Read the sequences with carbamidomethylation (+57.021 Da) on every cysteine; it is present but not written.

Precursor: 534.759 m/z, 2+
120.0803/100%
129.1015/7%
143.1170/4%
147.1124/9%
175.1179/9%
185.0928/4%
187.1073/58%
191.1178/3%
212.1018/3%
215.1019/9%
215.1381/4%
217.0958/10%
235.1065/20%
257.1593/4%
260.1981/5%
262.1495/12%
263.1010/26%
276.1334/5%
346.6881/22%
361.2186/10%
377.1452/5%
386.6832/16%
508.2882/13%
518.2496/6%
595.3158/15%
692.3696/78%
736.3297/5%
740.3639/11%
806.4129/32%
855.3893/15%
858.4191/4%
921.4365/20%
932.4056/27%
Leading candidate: FDNPSFVSR - 99%
Modified residues: none
Elemental formula: C48H69N13O15
Theoretical neutral mass: 1067.5036 Da
Matched intensity: 75%
Bonds covered: 8 of 8
From protein: Isocitrate dehydrogenase [NAD] subunit, mitochondrial (idhg-1, Q20049)
Precursor neutral mass: 1067.503 Da
Residues the ladder does not order: none
Ions assigned:
120.0803 F immonium
692.3696 y(6)
187.1073 VS internal
806.4129 y(7)
263.1010 b(2)
346.6881 y(6)++
235.1065 a(2)
921.4365 y(8)
595.3158 y(5)
508.2882 y(4)
262.1495 y(2)
361.2186 y(3)
175.1179 y(1)
377.1452 b(3)
185.0928 PS internal
212.1018 NP internal

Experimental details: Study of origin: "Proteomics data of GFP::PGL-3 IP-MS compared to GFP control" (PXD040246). The sample was taken from Caenorhabditis elegans. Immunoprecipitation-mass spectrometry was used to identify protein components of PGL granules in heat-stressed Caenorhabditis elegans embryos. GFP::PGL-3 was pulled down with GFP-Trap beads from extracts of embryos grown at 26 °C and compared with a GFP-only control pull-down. Sample details: material: embryos; treatment: heat stress (26 °C); extract: GFP-Trap immunoprecipitation. The peptides come from proteins digested with trypsin. MS2 spectra: HCD, acquired on Orbitrap Exploris 480.